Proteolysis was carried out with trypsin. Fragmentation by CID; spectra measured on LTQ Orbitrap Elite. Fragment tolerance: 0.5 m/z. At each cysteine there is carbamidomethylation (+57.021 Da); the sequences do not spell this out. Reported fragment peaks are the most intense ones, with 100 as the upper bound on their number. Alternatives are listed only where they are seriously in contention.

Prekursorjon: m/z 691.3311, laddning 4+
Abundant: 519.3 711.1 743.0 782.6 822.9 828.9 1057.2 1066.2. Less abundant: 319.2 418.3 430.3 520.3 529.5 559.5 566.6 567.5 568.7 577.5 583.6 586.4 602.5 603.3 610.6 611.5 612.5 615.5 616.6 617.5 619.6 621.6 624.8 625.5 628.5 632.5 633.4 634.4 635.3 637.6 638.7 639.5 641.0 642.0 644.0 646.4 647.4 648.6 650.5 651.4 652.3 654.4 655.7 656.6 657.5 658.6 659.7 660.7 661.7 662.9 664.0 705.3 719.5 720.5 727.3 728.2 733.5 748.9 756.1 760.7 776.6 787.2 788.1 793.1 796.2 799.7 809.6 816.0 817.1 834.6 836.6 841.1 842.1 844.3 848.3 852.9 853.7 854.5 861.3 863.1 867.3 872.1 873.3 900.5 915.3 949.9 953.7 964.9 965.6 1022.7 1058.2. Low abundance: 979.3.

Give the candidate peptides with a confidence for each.
YDSSQGKYELADKVSAGEDSITVDGK
Match confidence: firm, 99%
Not ruled out: none found

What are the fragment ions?
319.2 is y3; 418.3 is y4; 519.3 is y5; 632.5 is y6; 719.5 is y7; 834.6 is y8; 828.9 is y24+++; 793.1 is b14++; 836.6 is b15++; 872.1 is b16++; 900.5 is b17++; 1022.7 is b19++; 1066.2 is b20++; 711.1 is b20+++; 782.6 is b22+++; 1057.2 is b20-H2O++; 520.3 is y5 isotope; 633.4 is y6 isotope; 720.5 is y7 isotope

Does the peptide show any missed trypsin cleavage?
2 left uncut: after K7 and K13.

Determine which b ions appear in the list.
b14, b15, b16, b17, b19, b20 and b22.

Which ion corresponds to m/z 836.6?
At m/z 836.6 the ion is b15++, which denotes the first 15 residues (YDSSQGKYELADKVS), charge 2+.

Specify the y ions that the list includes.
y3, y4, y5, y6, y7, y8 and y24.